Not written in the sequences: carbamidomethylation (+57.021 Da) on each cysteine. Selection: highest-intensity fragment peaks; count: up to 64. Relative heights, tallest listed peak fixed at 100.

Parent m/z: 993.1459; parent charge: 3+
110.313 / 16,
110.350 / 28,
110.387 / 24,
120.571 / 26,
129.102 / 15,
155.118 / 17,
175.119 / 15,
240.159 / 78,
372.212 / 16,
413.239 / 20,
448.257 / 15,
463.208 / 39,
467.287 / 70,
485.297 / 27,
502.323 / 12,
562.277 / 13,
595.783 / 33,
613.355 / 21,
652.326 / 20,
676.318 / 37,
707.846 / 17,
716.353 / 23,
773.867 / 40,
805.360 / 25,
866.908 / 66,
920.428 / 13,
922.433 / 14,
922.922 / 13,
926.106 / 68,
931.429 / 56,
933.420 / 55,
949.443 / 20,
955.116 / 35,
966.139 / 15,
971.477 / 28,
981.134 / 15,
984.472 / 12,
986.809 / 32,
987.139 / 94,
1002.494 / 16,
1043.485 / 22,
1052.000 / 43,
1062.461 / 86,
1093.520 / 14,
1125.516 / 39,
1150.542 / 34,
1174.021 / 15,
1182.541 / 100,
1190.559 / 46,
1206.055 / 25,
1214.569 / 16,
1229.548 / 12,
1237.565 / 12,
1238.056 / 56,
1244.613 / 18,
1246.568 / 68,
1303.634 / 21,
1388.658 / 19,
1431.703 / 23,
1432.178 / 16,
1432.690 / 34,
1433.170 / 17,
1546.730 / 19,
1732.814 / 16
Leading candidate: unassigned
Neutral mass: 2976.416 Da

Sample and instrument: The peptides come from proteins digested with trypsin. Source instrument: Orbitrap Ascend.